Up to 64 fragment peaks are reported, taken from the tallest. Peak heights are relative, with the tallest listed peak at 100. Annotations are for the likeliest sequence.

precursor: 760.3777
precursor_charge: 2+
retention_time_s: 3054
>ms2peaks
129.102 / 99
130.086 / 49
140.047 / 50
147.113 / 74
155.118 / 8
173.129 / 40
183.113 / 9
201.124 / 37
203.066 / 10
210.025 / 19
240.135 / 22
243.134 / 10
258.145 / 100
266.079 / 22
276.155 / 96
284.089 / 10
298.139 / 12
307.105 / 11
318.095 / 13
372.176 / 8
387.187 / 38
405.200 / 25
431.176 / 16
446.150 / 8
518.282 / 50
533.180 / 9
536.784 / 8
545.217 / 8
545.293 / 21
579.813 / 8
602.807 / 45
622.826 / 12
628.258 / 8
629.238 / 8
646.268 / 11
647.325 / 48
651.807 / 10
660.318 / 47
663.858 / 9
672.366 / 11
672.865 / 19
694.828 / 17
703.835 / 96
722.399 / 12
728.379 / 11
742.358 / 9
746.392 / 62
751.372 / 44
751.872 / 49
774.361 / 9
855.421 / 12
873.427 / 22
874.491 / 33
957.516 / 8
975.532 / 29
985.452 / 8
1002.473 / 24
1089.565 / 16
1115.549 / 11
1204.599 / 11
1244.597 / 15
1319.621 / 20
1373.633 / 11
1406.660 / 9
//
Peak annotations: 129.102 y1-H2O, 130.086 y1-NH3, 147.113 y1, 173.129 a2, 183.113 b2-H2O, 201.124 b2, 203.066 SD internal, 243.134 EL internal, 258.145 y2-H2O, 276.155 y2, 298.139 b3-H2O, 318.095 SDD internal, 372.176 ELE internal, 387.187 y3-H2O, 405.200 y3, 431.176 b4, 446.150 DDNT internal, 518.282 y4, 536.784 y9-NH3^2, 545.217 b5, 545.293 y9^2, 602.807 y10^2, 628.258 b6-H2O, 629.238 b6-NH3, 646.268 b6, 647.325 y5, 651.807 y11-NH3^2, 660.318 y11^2, 694.828 y12-H2O^2, 703.835 y12^2, 728.379 y6-H2O, 746.392 y6, 751.372 precursor-H2O^2, 751.872 precursor-NH3^2, 774.361 b7, 855.421 b8-H2O, 873.427 b8, 874.491 y7, 957.516 y8-H2O, 975.532 y8, 985.452 b9-NH3, 1002.473 b9, 1089.565 y9, 1115.549 b10, 1204.599 y10, 1244.597 b11, 1319.621 y11, 1373.633 b12, 1406.660 y12
Sequences that fit:
1. LSDDNTKVELEEK (high, 99%)
Modified residues: none
Monoisotopic mass: 1518.7413 Da
Precursor error: -0.3 ppm
Explained intensity: 86%
Backbone bonds with an ion: 12 of 12
Organism: Nematostella vectensis
Measured neutral mass: 1518.741 Da
Order not shown by the fragments: none

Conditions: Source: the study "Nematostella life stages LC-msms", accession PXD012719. The sample comes from Nematostella vectensis. Proteins were subjected to digestion with trypsin. MS instrument: Q Exactive | fragmentation: HCD.